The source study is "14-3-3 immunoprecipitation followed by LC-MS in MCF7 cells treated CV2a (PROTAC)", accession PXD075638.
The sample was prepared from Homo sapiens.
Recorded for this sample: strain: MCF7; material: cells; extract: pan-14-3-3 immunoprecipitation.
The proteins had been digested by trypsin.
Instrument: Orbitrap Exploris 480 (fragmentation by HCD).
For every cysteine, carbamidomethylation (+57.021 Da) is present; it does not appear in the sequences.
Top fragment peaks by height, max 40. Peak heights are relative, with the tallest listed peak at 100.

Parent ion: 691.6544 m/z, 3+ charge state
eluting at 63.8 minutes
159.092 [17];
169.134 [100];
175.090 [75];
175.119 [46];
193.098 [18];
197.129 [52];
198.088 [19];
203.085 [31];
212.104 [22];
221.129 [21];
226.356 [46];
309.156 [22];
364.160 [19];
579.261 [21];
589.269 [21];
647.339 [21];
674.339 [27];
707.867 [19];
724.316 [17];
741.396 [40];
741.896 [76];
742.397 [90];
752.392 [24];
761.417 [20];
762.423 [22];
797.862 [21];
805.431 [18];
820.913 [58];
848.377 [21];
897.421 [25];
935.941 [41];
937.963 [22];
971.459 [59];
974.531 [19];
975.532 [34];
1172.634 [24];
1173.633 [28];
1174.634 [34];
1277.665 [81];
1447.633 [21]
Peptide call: MADDPEHPDLFLLTDSEK, probability 90%
Mods: none
Calculated monoisotopic mass: 2071.9408 Da
Precursor mass error: +0.3 ppm
Bond coverage: 7 of 17
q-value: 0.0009
Neutral mass: 2071.941 Da
Termini: one end was not made by the enzyme
Residues whose order the peaks leave open: P5-E6, P8-F11, T14-K18
Marked peaks: {"175.090": "a2", "203.085": "b2", "364.160": "internal PEH", "579.261": "y5", "674.339": "y6-H2O", "707.867": "y12(2+)", "805.431": "y7", "820.913": "y14(2+)", "935.941": "y16(2+)", "971.459": "y17(2+)", "1277.665": "y11"}